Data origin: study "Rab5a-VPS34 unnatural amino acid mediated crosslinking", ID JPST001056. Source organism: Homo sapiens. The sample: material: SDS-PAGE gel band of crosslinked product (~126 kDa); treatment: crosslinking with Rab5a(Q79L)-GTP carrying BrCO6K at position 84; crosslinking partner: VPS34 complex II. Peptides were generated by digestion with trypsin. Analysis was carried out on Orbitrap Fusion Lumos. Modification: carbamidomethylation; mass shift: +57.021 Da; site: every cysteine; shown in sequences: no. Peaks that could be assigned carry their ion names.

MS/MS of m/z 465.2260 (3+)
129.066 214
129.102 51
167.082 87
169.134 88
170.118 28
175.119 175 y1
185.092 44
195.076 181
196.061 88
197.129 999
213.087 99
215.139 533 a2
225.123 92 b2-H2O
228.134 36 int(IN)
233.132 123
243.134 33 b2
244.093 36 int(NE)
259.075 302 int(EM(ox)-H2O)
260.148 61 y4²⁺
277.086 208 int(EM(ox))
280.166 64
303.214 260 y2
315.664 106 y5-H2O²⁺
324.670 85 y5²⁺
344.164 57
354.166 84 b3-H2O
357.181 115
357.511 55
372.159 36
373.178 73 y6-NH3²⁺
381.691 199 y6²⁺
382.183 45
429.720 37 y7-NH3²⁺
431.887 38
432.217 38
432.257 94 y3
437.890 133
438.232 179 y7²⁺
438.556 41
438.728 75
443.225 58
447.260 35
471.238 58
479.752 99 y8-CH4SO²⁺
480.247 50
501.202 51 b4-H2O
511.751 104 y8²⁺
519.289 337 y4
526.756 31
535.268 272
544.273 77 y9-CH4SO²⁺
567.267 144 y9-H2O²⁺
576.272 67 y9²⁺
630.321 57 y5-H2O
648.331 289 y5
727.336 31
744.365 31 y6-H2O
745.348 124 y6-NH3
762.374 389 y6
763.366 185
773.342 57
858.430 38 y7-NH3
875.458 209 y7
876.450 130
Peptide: EIEM(ox)INESEKR, probability 99%
Molecular formula: C56H96N16O23S
Intensity explained: 56%
Cleavages seen: 9 of 10
Taxon: Homo sapiens
Neutral mass: 1392.656 Da